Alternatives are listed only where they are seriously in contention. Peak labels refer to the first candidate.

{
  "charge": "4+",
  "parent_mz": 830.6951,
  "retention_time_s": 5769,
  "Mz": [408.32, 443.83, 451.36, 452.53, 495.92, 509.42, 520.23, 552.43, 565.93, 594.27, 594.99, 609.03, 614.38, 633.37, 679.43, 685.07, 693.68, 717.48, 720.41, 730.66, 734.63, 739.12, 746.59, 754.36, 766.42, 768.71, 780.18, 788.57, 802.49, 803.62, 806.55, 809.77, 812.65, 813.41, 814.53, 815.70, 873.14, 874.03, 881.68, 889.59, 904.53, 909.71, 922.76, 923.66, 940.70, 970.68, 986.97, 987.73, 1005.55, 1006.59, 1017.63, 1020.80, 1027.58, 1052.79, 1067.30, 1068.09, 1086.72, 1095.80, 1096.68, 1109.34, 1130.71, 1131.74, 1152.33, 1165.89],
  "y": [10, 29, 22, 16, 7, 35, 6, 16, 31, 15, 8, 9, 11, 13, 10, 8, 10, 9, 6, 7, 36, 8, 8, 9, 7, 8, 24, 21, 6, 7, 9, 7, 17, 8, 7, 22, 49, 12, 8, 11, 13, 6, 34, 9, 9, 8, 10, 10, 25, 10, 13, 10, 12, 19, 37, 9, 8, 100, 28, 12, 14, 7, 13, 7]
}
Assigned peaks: {"y1": 451.36, "y3": 679.43, "y4": 766.42, "y6²⁺": 495.92, "y7²⁺": 552.43, "y8²⁺": 609.03, "y12²⁺": 815.70, "y13²⁺": 873.14, "y14²⁺": 922.76, "y15²⁺": 986.97, "y16²⁺": 1067.30, "y17²⁺": 1095.80, "y18²⁺": 1152.33, "y18³⁺": 768.71, "b3": 633.37, "b4": 746.59, "b6": 904.53, "b7": 1017.63, "b7²⁺": 509.42, "b8": 1130.71, "b8²⁺": 565.93, "b12²⁺": 788.57, "b14²⁺": 881.68, "b17²⁺": 1052.79, "b18²⁺": 1109.34, "b19²⁺": 1165.89, "b8 isotope": 1131.74}
Sequence: (tmtpro)-AQELSALLGC(cam)EVDADQVILSHSPMK(tmtpro)
Confidence in the match: 0.99
Modifications: a TMTpro tag on the N-terminus, carbamidomethylation on C10 and a TMTpro tag on K25
Monoisotopic mass: 3318.7449 Da
Precursor mass error: +1.9 ppm
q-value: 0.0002
Protein match: Haloacid dehalogenase-like hydrolase domain-containing 5 (HDHD5, Q9BXW7)
Neutral mass: 3318.751 Da
Stretches of unproven order: A1-E3, S5-A6, D15-V17, S20-H21, P23-M24

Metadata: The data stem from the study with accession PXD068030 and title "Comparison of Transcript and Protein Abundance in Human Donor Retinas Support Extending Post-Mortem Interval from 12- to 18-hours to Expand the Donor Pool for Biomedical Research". The sample analysed here came from Homo sapiens. The sample: material: retina (macular punch inferior to fovea); mixed in multiplex: post-mortem interval 12 h and 18 h, 7 donors; fraction: high pH fraction 29% acetonitrile. The peptides come from proteins digested with trypsin. Precursors were fragmented using CID; instrument: Orbitrap Eclipse. Fragments were measured at unit resolution, so match them within 0.5 m/z.